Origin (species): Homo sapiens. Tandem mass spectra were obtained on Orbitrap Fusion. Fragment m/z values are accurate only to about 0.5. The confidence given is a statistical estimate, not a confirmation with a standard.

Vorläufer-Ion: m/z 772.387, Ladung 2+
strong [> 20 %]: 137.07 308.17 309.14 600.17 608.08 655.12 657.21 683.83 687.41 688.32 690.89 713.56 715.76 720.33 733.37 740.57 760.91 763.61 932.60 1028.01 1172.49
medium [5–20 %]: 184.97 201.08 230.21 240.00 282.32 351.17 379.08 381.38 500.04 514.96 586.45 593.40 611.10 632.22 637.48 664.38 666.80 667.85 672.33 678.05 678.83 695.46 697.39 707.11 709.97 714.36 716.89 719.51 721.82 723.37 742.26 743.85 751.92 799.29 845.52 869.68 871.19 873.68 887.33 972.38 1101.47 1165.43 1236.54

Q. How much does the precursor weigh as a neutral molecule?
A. Computed: 1542.759 Da. Method: (m/z − 1.00728) × 2.

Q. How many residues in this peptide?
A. Its length is 13 residues.

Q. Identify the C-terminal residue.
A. That is arginine (R).

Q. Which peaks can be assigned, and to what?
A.
y1 +R(+10): 184.97
y2 +P: 282.32
y3 +V: 381.38
y5 +EM(ox): 657.21
y9: 1165.43
y10 +A: 1236.54
y11^2+ +H: 687.41
b3 +LGH: 308.17
b4 +A: 379.08
b8: 887.33
a4: 351.17
parent-H2O^2+: 763.61

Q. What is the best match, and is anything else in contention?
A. LGHAEQK(+8)DEM(ox)VPR(+10)
Confidence: secure

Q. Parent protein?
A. Protein RCC2 (RCC2, Q9P258), residues 362 to 374.